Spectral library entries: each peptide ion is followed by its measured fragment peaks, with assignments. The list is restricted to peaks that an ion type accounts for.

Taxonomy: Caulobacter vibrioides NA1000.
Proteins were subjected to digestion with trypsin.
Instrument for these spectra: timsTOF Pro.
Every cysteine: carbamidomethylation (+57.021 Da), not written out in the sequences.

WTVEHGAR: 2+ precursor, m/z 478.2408
m/z 201.123 (6) [internal-TV]
m/z 270.118 (4) [b(2)-H2O]
m/z 276.137 (6) [y(5)-H2O^2]
m/z 288.135 (6) [b(2)]
m/z 303.176 (19) [y(3)]
m/z 369.194 (4) [b(3)-H2O]
m/z 422.226 (11) [y(4)-H2O]
m/z 423.207 (7) [y(4)-NH3]
m/z 440.238 (79) [y(4)]
m/z 467.226 (3) [internal-TVEH]
m/z 469.728 (44) [parent-NH3^2]
m/z 551.269 (12) [y(5)-H2O]
m/z 552.246 (4) [y(5)-NH3]
m/z 569.278 (88) [y(5)]
m/z 651.322 (18) [y(6)-NH3]
m/z 653.309 (5) [b(5)]
m/z 668.347 (98) [y(6)]
m/z 751.383 (9) [y(7)-H2O]
m/z 769.390 (100) [y(7)]
Probability: 99%

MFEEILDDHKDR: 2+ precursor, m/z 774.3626
m/z 251.124 (7) [a(2)]
m/z 279.114 (11) [b(2)]
m/z 290.141 (3) [y(2)]
m/z 406.160 (4) [internal-FEE]
m/z 408.156 (5) [b(3)]
m/z 509.209 (2) [a(4)]
m/z 537.202 (14) [b(4)]
m/z 537.294 (2) [y(4)-H2O]
m/z 555.304 (15) [y(4)]
m/z 561.779 (4) [y(9)-H2O^2]
m/z 570.784 (5) [y(9)^2]
m/z 626.804 (4) [y(10)-NH3^2]
m/z 650.290 (11) [b(5)]
m/z 652.318 (2) [y(5)-H2O]
m/z 670.329 (12) [y(5)]
m/z 699.839 (2) [y(11)-H2O^2]
m/z 765.859 (9) [parent-NH3^2]
m/z 785.350 (16) [y(6)]
m/z 898.438 (27) [y(7)]
m/z 1011.527 (9) [y(8)]
m/z 1251.615 (2) [y(10)-H2O]
m/z 1252.581 (4) [y(10)-NH3]
m/z 1269.607 (8) [y(10)]
m/z 1416.666 (9) [y(11)]
m/z 1547.716 (100) [parent]
Probability: 99%

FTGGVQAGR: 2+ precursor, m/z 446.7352
m/z 215.113 (2) [y(2)-NH3]
m/z 216.095 (2) [internal-TGG]
m/z 221.129 (5) [a(2)]
m/z 231.109 (1) [b(2)-H2O]
m/z 257.144 (1) [y(5)-NH3^2]
m/z 303.177 (8) [y(3)]
m/z 363.168 (1) [b(4)]
m/z 414.209 (14) [y(4)-NH3]
m/z 431.234 (14) [y(4)]
m/z 530.305 (10) [y(5)]
m/z 587.324 (23) [y(6)]
m/z 627.319 (4) [y(7)-NH3]
m/z 644.345 (100) [y(7)]
m/z 727.387 (3) [y(8)-H2O]
m/z 745.390 (35) [y(8)]
Probability: 99%